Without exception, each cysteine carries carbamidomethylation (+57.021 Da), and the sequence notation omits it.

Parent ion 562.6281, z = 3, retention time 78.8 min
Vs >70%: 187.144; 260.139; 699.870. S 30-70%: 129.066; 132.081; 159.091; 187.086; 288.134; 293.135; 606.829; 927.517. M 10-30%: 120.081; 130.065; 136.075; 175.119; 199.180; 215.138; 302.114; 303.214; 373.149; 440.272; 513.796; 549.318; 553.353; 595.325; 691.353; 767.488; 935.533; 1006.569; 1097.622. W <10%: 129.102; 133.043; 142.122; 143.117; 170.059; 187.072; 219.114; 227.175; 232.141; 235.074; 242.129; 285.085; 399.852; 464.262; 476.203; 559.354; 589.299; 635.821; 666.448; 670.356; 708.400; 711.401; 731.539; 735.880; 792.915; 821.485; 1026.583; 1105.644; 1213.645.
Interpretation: TWWDAVCTLIHRK - good, 90%
Formula: C77H116N22O19S
Monoisotopic mass: 1684.8508 Da
Mass error: +6.9 ppm
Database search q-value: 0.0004
Protein: E3 SUMO-protein ligase RanBP2 (Ranbp2, Q9ERU9)
Protein positions: 530-542
Species: Mus musculus
Neutral mass: 1684.862 Da
Peak labels: 129.102 (y1-H2O), 133.043 (imm C(cam)), 159.091 (imm W), 187.072 (int(DA)), 187.144 (int(TL-CO)), 199.180 (int(LI-CO)), 215.138 (int(TL)), 227.175 (int(LI)), 260.139 (a2), 288.134 (b2), 302.114 (int(WD)), 303.214 (y2), 373.149 (int(WDA)), 440.272 (y3), 464.262 (y7++), 513.796 (y8++), 549.318 (y9++), 553.353 (y4), 606.829 (y10++), 691.353 (y11-NH3++), 699.870 (y11++), 767.488 (y6), 792.915 (y12++), 927.517 (y7), 1026.583 (y8), 1097.622 (y9)

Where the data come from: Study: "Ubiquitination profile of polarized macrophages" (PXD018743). organism=Mus musculus. The sample: material: macrophages; treatment: vehicle (PBS); extract: K-ε-GG ubiquitin remnant peptide enrichment. Digestion protease: trypsin. Mass spectrometer: Q Exactive. Fragmentation method: HCD.